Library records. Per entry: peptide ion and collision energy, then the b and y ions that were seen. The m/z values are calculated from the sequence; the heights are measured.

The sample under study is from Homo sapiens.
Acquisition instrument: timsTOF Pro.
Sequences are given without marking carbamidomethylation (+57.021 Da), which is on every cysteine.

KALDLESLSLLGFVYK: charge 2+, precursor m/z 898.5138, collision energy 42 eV
310.176|69 <y2>
313.223|46 <b3>
409.245|23 <y3>
428.250|81 <b4>
541.334|41 <b5>
556.313|54 <y4>
613.334|53 <y5>
670.377|61 <b6>
726.419|100 <y6>
757.409|26 <b7>
839.503|52 <y7>
870.493|31 <b8>
926.535|50 <y8>
1039.619|23 <y9>
1070.609|30 <b10>
1126.651|56 <y10>
1183.693|27 <b11>
1240.715|44 <b12>
1255.693|22 <y11>
1368.777|20 <y12>
1387.783|43 <b13>
1483.804|59 <y13>

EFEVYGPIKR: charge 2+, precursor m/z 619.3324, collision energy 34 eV
277.118|38 <b2>
303.214|16 <y2>
406.161|29 <b3>
416.298|15 <y3>
505.229|14 <b4>
513.351|17 <y4>
570.372|100 <y5>
733.436|64 <y6>
832.504|20 <y7>
935.451|9 <b8>
961.547|12 <y8>
1108.615|2 <y9>

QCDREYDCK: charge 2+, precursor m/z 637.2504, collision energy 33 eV
307.143|42 <y2>
422.170|47 <y3>
585.234|45 <y4>
689.267|42 <b5>
967.357|100 <b7>
1127.388|33 <b8>

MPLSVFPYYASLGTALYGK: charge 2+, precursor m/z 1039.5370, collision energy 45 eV
342.185|60 <b3>
367.198|70 <y3>
429.217|100 <b4>
480.282|93 <y4>
528.285|54 <b5>
551.319|30 <y5>
675.353|49 <b6>
709.388|58 <y7>
980.541|54 <y10>
1403.721|34 <y13>
1550.789|16 <y14>

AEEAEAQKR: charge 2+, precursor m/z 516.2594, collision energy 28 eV
201.087|50 <b2>
303.214|7 <y2>
330.130|48 <b3>
401.167|28 <b4>
431.272|33 <y3>
502.310|71 <y4>
530.209|51 <b5>
601.246|26 <b6>
631.352|37 <y5>
702.389|83 <y6>
831.432|100 <y7>
857.400|7 <b8>
960.474|9 <y8>

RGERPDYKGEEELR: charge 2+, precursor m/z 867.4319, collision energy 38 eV
288.203|85 <y2>
499.274|77 <b4>
711.353|100 <b6>
732.352|37 <y6>
860.447|97 <y7>
1235.590|18 <y10>
1391.691|71 <y11>

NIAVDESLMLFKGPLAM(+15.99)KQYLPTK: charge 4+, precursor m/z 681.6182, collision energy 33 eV
299.171|55 <b3>
439.261|46 <y7++>
512.778|100 <y8++>
548.297|32 <y9++>
642.309|43 <b6>
681.360|40 <b12++>
850.458|31 <b16++>
1024.550|20 <y8>
1041.578|14 <y18++>
1106.099|8 <y19++>

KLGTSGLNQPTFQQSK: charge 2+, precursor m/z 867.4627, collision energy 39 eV
362.203|96 <y3>
400.255|65 <b4>
487.287|100 <b5>
490.262|57 <y4>
544.309|69 <b6>
637.330|46 <y5>
657.393|31 <b7>
738.378|19 <y6>
771.436|20 <b8>
835.431|94 <y7>
899.495|76 <b9>
963.489|80 <y8>
1097.595|19 <b11>

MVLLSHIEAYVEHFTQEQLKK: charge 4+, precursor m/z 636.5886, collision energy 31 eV
275.208|23 <y2>
344.200|41 <b3>
388.292|44 <y3>
511.287|42 <y8++>
516.350|23 <y4>
544.316|25 <b5>
579.305|54 <b10++>
579.817|100 <y9++>
644.338|22 <y10++>
645.393|45 <y5>
693.872|47 <y11++>
773.452|9 <y6>
810.923|85 <y13++>
874.499|22 <y7>
875.444|55 <y14++>
885.948|20 <b15++>
931.986|36 <y15++>
949.977|24 <b16++>
1000.515|84 <y16++>
1021.568|31 <y8>
1044.031|74 <y17++>
1078.528|50 <b18++>
1100.573|22 <y18++>
1158.627|45 <y9>

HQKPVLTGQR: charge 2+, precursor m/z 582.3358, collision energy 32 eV
266.125|63 <b2>
394.220|91 <b3>
461.247|43 <y4>
574.331|17 <y5>
590.341|40 <b5>
673.399|32 <y6>
770.452|93 <y7>
898.547|100 <y8>
1026.605|36 <y9>